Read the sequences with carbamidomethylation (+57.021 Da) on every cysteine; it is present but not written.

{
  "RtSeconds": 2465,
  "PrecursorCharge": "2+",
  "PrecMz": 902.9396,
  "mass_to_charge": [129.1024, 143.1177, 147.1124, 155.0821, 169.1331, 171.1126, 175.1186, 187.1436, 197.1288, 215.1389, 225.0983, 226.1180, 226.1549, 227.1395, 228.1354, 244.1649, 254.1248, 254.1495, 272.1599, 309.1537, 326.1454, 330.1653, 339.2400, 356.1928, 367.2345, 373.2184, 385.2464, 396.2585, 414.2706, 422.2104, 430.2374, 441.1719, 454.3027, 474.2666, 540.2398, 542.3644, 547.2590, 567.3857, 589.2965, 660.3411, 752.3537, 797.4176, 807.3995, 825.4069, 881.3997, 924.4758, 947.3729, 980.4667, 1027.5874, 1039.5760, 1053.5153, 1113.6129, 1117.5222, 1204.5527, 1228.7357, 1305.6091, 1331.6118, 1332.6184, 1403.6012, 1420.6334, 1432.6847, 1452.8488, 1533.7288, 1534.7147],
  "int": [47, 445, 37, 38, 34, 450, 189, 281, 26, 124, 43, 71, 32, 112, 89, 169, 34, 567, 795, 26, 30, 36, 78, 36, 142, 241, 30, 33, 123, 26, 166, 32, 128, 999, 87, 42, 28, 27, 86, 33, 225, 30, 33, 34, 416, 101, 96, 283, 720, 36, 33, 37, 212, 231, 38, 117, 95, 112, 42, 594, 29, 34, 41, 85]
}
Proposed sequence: GITIN(+0.98)TSHVEYDTPTR
ID confidence: 0.99
Also possible: -
Molecular formula: C77H121N21O29
Theoretical neutral mass: 1803.8639 Da
Precursor mass error: +0.4 ppm
Share of listed intensity explained: 76%
Bond coverage: 13 of 15
Protein match: Elongation factor Tu (tufA, P0A6N3)
Protein positions: 60-75
Organism: Escherichia coli
Precursor neutral mass: 1803.865 Da
Order not fixed by the main ion series: G1-I2, P14-T15
Identified fragments:
y4: 474.2666
b3: 272.1599
y12: 1420.6334
b3-H2O: 254.1495
b2: 171.1126
a2: 143.1177
y7: 881.3997
y8: 980.4667
int(IT-CO): 187.1436
y3: 373.2184
y10: 1204.5527
y6: 752.3537
y9: 1117.5222
y1: 175.1186
a3: 244.1649
b4-H2O: 367.2345
int(IT): 215.1389
y11: 1305.6091
b12 13C: 1332.6184
b9: 924.4758
b12: 1331.6118
y5: 589.2965
int(SH): 225.0983
y12-NH3: 1403.6012
y13: 1533.7288
y3-NH3: 356.1928
int(TIN(+0.98)): 330.1653
b8: 825.4069
b10: 1053.5153
b8-H2O: 807.3995
int(N(+0.98)TSH): 441.1719
b4: 385.2464
int(TSH): 326.1454
a8: 797.4176
int(IT-H2O): 197.1288

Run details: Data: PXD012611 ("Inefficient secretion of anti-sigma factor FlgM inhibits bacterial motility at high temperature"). The sample was sourced from Escherichia coli. Experimental condition: run type: fraction series; material: cells; pool: peptides of all growth temperatures (37°C and 42°C); extract: high pH reversed-phase peptide fraction. The proteins were cleaved with trypsin. Spectra from Q Exactive.